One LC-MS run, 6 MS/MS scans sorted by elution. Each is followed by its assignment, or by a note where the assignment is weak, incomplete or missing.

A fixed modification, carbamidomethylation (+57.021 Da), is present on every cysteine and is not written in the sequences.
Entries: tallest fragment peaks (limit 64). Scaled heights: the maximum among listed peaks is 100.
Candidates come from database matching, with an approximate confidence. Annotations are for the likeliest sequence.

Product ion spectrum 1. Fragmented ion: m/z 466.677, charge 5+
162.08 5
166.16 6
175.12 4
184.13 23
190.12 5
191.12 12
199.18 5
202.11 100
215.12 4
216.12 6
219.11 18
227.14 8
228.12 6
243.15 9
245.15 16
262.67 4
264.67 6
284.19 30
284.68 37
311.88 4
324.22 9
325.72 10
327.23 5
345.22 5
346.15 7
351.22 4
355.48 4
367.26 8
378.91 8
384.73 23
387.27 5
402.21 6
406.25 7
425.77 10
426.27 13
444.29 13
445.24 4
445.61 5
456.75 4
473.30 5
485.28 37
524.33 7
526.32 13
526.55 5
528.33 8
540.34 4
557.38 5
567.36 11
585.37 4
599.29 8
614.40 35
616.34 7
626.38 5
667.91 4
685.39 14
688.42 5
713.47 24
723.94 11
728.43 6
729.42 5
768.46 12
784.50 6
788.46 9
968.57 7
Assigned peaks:
175.12,y1
387.27,y3
524.33,y4
262.67,y4^2
688.42,y11^2
723.94,y12^2
788.46,y13^2
199.18,a2
Best hit: IIGKDNLEALQRPMLLHLVR 0.90
Another precursor seems to contribute: FAVGIVIGR (2+), giving b2 219.11, y3 345.22, y4 444.29, y6 614.40, y7 713.47, y8 784.50

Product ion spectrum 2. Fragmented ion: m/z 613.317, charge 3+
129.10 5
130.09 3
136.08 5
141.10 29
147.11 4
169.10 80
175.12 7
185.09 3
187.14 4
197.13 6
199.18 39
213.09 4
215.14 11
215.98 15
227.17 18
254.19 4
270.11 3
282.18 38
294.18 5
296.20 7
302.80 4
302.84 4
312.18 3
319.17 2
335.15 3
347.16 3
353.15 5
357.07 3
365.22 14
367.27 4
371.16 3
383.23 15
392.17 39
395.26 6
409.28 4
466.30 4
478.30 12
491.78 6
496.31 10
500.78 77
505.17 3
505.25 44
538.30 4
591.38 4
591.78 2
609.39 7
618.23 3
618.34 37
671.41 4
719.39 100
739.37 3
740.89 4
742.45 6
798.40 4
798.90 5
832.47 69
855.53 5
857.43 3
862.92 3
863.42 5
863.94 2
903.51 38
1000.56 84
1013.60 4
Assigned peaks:
147.11,y1
294.18,y2
538.30,y4
739.37,y6
740.89,y12^2
798.40,y13^2
862.92,y14^2
857.43,b7
129.10,y1-18
130.09,y1-17
215.14,a2
798.90,y13^2 13C
Best hit: LEDLRETLENSPFFK 0.90
Another precursor seems to contribute: LLPAITILGCR (2+), giving y1 175.12, b2 227.17, y2 335.15, y3 392.17, b4 395.26, y4 505.25, b6 609.39, y5 618.34, y6 719.39, y7 832.47, y8 903.51, y9 1000.56

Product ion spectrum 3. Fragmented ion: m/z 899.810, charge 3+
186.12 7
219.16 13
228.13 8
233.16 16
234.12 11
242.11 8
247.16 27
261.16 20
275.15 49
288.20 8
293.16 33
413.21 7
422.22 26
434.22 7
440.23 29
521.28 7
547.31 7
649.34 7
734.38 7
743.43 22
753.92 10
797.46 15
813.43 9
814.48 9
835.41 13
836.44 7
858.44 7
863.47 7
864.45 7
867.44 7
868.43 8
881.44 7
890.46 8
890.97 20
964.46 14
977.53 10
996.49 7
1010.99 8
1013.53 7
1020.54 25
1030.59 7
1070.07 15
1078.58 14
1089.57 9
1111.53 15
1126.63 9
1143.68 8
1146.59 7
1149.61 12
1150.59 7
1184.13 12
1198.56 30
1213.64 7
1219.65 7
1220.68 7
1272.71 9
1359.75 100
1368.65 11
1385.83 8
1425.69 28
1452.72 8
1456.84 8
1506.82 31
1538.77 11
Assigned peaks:
1456.84,y12
797.46,y13^2
1020.54,y17^2
1070.07,y18^2
1184.13,y20^2
1219.65,y21^2
813.43,y21^3
242.11,b3-18
Best hit: TSAADLVTETDHRVEDLIVSELRK 0.90
Another precursor seems to contribute: LFIGGLSFETTEESLR (2+), giving b2 261.16, y2 288.20, y7 835.41, y8 964.46, y9 1111.53, y10 1198.56, y13 1425.69, y14 1538.77

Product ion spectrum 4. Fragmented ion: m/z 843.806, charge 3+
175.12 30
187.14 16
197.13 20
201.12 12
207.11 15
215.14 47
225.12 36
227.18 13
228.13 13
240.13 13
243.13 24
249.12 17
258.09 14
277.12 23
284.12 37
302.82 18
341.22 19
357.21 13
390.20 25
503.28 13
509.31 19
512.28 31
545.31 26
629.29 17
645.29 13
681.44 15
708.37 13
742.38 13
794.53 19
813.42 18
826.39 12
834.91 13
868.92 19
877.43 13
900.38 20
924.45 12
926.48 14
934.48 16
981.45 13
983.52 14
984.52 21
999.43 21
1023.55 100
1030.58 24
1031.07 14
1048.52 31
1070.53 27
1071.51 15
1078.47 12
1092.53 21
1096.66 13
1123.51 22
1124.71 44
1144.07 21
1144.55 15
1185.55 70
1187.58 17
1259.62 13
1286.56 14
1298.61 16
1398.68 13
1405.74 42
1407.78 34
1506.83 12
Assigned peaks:
175.12,y1
629.29,y4
742.38,y5
1023.55,y8
512.28,y8^2
1405.74,y12
681.44,b6
341.22,b6^2
794.53,b7
1407.78,b14
240.13,APA internal
284.12,PAD internal
Best hit: RAVLQLLGTTAPADVPALLHWMR 0.90

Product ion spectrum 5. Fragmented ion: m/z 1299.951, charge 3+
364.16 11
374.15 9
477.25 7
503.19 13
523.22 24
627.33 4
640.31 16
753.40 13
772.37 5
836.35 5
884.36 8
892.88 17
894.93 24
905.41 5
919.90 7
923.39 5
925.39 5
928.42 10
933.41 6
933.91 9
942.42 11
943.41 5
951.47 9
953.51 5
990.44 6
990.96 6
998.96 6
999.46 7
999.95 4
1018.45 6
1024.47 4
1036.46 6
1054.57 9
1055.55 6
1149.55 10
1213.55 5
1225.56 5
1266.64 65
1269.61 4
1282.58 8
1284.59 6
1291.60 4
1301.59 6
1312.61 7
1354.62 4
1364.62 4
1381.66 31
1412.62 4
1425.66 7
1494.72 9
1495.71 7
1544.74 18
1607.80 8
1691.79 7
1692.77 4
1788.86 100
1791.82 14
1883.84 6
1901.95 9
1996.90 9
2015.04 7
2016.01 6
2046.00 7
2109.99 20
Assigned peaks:
364.16,y3
477.25,y4
640.31,y5
753.40,y6
953.51,y8
1054.57,y9
1266.64,y11
1381.66,y12
1544.74,y13
1691.79,y14
1788.86,y15
894.93,y15^2
1901.95,y16
951.47,y16^2
2015.04,y17
374.15,b3
503.19,b4
892.88,b16^2
1883.84,b17
942.42,b17^2
1996.90,b18
998.96,b18^2
2109.99,b19
1364.62,y12-17
884.36,b16-17^2
933.41,b17-18^2
933.91,b17-17^2
990.44,b18-17^2
2046.00,b19-64
523.22,PFYD internal
627.33,PDTSII internal
999.46,b18^2 13C
Best hit: NMQEPIALHEM[+15.9949]DTSNGVLLPFYDPDTSIIYLCGK 0.90

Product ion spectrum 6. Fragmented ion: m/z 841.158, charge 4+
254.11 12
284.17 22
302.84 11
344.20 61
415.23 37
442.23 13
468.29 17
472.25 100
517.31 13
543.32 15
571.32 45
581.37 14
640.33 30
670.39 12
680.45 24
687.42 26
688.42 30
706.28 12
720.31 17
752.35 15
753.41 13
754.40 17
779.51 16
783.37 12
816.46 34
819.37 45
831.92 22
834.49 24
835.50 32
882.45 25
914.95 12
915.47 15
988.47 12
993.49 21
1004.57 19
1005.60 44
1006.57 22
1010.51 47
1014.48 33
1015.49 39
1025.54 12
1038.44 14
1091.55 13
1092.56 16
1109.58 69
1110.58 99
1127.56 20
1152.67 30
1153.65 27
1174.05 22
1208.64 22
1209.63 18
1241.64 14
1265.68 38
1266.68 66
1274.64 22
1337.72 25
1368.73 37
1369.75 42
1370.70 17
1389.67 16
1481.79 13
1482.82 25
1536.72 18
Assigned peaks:
284.17,y2
468.29,y4
581.37,y5
680.45,y6
779.51,y7
1274.64,y11
1389.67,y12
1536.72,y13
1174.05,y21^2
720.31,b6
819.37,b7
1015.49,b9
Best hit: IEAMQM[+15.9949]VPVPSSTFGSFFDGDCYVVLAIHK 0.50 or IEAM[+15.9949]QMVPVPSSTFGSFFDGDCYVVLAIHK 0.40

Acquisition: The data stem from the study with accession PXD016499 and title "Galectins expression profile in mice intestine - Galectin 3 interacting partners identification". The specimen is from Mus musculus. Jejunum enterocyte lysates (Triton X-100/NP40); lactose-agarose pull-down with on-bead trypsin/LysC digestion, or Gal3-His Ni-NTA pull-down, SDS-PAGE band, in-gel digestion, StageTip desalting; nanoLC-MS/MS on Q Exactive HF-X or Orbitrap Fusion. The sample: strain: C57BL/6; material: jejunum enterocytes. Digestion was done with trypsin. Fragmentation: HCD.